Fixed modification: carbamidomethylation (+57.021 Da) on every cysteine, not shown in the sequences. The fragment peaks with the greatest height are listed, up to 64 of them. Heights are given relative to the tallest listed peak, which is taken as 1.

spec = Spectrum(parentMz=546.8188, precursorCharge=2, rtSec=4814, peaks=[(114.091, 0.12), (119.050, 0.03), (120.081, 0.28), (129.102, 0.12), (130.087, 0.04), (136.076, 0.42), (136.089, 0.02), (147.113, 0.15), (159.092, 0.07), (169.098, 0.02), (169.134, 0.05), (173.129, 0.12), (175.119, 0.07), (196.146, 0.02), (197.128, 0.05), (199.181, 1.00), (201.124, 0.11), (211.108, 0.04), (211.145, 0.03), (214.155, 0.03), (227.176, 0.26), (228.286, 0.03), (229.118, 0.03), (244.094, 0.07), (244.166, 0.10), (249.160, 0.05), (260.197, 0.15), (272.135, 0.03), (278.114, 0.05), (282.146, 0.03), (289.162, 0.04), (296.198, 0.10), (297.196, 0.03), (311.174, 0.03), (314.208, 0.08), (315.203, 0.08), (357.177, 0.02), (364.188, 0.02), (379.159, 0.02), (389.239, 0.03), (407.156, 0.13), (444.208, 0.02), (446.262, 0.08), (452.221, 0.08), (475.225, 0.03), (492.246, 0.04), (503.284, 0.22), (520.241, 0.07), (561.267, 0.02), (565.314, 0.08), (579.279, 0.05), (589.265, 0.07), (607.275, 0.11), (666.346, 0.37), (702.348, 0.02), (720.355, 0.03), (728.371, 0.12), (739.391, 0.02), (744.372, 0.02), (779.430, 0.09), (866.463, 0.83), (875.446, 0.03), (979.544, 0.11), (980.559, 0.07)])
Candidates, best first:
1) IISLYGGEIK, near certain
Molecular formula: C51H85N11O15 | Precursor error: +0.4 ppm | Matched intensity: 68% | Cleavages seen: 9 of 9 | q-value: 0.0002 | Taxon: Bombyx mori | Precursor neutral mass: 1091.623 Da | Stretches of unproven order: none
Peak labels: 147.113 y1, 260.197 y2, 389.239 y3, 446.262 y4, 503.284 y5, 666.346 y6, 779.430 y7, 866.463 y8, 979.544 y9, 227.176 b2, 314.208 b3, 129.102 y1-18, 130.087 y1-17, 296.198 b3-18, 199.181 a2, 173.129 internal-IS-28, 201.124 internal-IS, 244.094 internal-GGE, 278.114 internal-YGG, 357.177 internal-GGEI, 364.188 internal-SLY, 407.156 internal-YGGE, 136.076 imm. Y

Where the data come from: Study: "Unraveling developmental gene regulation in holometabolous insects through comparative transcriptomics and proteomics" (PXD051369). Derived from Bombyx mori. The sample: material: whole animal; time: egg, freshly laid (white); stage: egg. The proteins had been digested by trypsin. Instrument = Orbitrap Exploris 480; fragmentation = HCD.